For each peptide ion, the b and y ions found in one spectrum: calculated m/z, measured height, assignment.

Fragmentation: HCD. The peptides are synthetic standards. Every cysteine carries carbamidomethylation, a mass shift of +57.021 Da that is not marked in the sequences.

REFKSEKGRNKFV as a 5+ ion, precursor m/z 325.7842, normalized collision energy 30
118.086	126	y1
265.155	51	y2
286.151	999	b2
324.677	100	b5^2
360.711	93	y6^2
389.198	39	b6^2
411.555	49	b10^3
424.759	42	y7^2
433.219	354	b3
454.253	67	b11^3
532.796	40	y9^2
561.314	187	b4
720.415	43	y6
777.389	34	b6
848.510	39	y7

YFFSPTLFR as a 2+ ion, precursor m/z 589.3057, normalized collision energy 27
175.119	16	y1
311.139	432	b2
317.190	84	y5^2
322.187	14	y2
360.706	12	y6^2
434.240	9	y7^2
435.271	6	y3
458.207	58	b3
507.774	8	y8^2
536.319	15	y4
545.239	27	b4
633.372	383	y5
720.404	399	y6
867.472	999	y7
1014.541	91	y8

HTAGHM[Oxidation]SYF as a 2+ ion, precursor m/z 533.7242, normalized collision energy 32
166.086	187	y1
239.114	351	b2
252.619	307	b5^2
310.151	16	b3
326.137	681	b6^2
329.150	327	y2
367.172	119	b4
369.653	999	b7^2
416.182	18	y3
451.185	172	b8^2
504.231	368	b5
563.217	38	y4
651.267	87	b6
738.299	109	b7
757.297	37	y6
828.334	119	y7
901.362	84	b8
929.382	146	y8

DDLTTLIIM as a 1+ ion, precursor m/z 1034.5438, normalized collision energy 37
150.058	18	y1
231.061	315	b2
263.142	77	y2
344.145	999	b3
445.193	254	b4
546.241	105	b5
659.325	62	b6
772.409	10	b7

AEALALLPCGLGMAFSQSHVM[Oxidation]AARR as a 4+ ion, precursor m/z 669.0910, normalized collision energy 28
175.119	21	y1
201.087	176	b2
272.124	194	b3
385.208	67	b4
456.245	96	b5
459.567	9	y12^3
503.247	12	y13^3
536.277	15	y9^2
569.329	171	b6
579.793	43	y10^2
620.330	6	y5
632.299	25	y17^3
653.328	102	y11^2
664.650	999	y18^3
682.413	82	b7
688.846	144	y12^2
702.345	202	y19^3
754.366	69	y13^2
782.877	315	y14^2
839.419	37	y15^2
856.457	8	y7
867.930	156	y16^2
939.497	7	b9
947.945	101	y17^2
996.472	429	y18^2
1053.014	25	y19^2
1109.556	7	y20^2
1145.074	10	y21^2
1166.624	15	b12

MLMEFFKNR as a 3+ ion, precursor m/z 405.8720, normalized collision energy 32
175.119	181	y1
209.132	15	y3^2
245.132	274	b2
282.666	77	y4^2
289.162	234	y2
356.200	301	y5^2
417.257	505	y3
420.722	212	y6^2
486.242	362	y7^2
542.784	113	y8^2
564.325	685	y4
711.394	999	y5
840.436	892	y6
971.477	181	y7

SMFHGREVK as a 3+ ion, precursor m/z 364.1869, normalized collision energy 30
147.113	226	y1
219.080	79	b2
246.181	108	y2
294.677	29	y5^2
363.206	999	y6^2
436.741	522	y7^2
502.261	87	y8^2
588.346	636	y5
725.405	208	y6

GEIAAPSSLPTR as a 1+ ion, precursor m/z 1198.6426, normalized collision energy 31
175.119	335	y1
300.155	82	b3
371.193	139	b4
373.219	528	y3
442.230	258	b5
486.303	242	y4
573.336	132	y5
713.346	124	b8
757.420	305	y7
826.430	216	b9
828.457	161	y8
899.495	125	y9
1012.579	999	y10

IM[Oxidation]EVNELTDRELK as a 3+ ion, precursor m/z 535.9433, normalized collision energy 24
147.113	41	y1
260.197	127	y2
261.127	112	b2
273.174	42	y4^2
381.211	11	y6^2
390.169	38	b3
437.753	41	y7^2
489.238	21	b4
502.275	9	y8^2
545.341	18	y4
559.296	80	y9^2
603.281	11	b5
608.830	140	y10^2
660.367	12	y5
673.352	999	y11^2
730.359	15	b12^2
732.323	47	b6
746.869	722	y12^2
761.415	59	y6
845.407	7	b7
874.499	13	y7
1003.542	4	y8
1061.482	4	b9
1117.585	8	y9
1346.626	3	b11

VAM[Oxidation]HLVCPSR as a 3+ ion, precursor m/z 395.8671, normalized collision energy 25
171.113	105	b2
175.119	131	y1
180.106	41	y3^2
260.121	62	y4^2
262.151	33	y2
284.649	41	b5^2
309.655	13	y5^2
318.148	22	b3
334.183	28	b6^2
359.204	710	y3
414.199	13	b7^2
434.727	484	y7^2
455.207	87	b4
462.725	9	b8^2
508.244	354	y8^2
519.234	556	y4
543.763	999	y9^2
568.291	246	b5
618.303	366	y5
667.360	135	b6
731.387	251	y6
868.446	156	y7

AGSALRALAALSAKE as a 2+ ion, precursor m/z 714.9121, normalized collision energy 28
148.060	78	y1
216.098	12	b3
276.155	758	y2
287.135	18	b4
347.193	257	y3
406.243	58	b9^2
434.225	385	y4
441.761	160	b10^2
498.303	107	b11^2
541.819	106	b12^2
547.309	126	y5
556.320	47	b6
577.338	36	b13^2
607.367	19	y12^2
618.346	99	y6
627.357	26	b7
641.385	138	b14^2
650.883	118	y13^2
679.394	11	y14^2
689.383	95	y7
740.441	164	b8
802.467	19	y8
811.478	196	b9
873.504	24	y9
882.516	320	b10
995.600	499	b11
1082.632	361	b12
1153.669	999	b13

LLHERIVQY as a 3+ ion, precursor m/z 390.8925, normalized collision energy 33
182.081	495	y1
227.175	104	b2
325.193	999	b5^2
364.234	103	b3
381.735	398	b6^2
431.269	121	b7^2
493.277	26	b4
495.298	18	b8^2
649.378	405	b5
762.462	190	b6
861.531	83	b7

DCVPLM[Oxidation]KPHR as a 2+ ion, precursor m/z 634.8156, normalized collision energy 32
175.119	150	y1
276.065	707	b2
342.684	29	y5^2
375.133	77	b3
399.226	19	y6^2
409.231	176	y3
447.753	586	y7^2
497.287	88	y8^2
537.326	72	y4
577.302	47	y9^2
684.361	86	y5
797.445	69	y6
894.498	999	y7
993.566	68	y8